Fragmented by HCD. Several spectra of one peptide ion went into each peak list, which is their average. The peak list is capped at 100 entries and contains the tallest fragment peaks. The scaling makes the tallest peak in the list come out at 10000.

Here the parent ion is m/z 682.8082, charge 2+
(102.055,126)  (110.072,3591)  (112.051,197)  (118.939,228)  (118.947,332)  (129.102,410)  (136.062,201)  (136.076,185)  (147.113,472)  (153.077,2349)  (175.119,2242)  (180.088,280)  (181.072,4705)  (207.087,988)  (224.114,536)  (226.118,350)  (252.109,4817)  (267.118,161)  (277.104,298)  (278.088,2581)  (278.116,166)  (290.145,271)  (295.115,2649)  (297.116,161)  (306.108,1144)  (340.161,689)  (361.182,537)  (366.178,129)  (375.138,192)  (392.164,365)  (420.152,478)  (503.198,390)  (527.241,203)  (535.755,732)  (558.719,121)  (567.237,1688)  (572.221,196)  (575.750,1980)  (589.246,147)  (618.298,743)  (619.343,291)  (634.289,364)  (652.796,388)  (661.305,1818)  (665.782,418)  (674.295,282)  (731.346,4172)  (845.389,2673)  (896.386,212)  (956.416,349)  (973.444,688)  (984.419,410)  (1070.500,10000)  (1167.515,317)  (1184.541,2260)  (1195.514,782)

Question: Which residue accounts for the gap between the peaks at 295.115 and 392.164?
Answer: Measured gap 97.049 versus residue mass 97.053: a match to proline (P).

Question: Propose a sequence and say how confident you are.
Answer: (+43.01)-HNPQNPSWADR
Probability correct: 0.99

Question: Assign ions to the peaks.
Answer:
H immonium: 110.072
a1: 153.077
y1: 175.119
b1: 181.072
internal-PQ: 226.118
a2: 267.118
b2-H2O: 277.104
b2-NH3: 278.088
y2: 290.145
b2: 295.115
internal-NPQ: 340.161
y3: 361.182
b3-NH3: 375.138
b3: 392.164
b4-NH3: 503.198
y9-NH3^2: 527.241
y9^2: 535.755
precursor-NH3^2: 674.295
y7: 845.389
y8-NH3: 956.416
y8: 973.444
y9: 1070.500
y10-NH3: 1167.515
y10: 1184.541

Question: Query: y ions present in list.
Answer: y1, y2, y3, y7, y8, y9 and y10.

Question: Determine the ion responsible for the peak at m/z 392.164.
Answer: m/z 392.164 is labelled b3, which refers to the first 3 residues (HNP), charge 1+.

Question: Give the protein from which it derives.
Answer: Transketolase 1 (tktA, P27302), residues 47 to 57.

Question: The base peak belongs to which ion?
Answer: The peak at m/z 1070.500 is assigned to y9, which represents the last 9 residues (PQNPSWADR), charge 1+.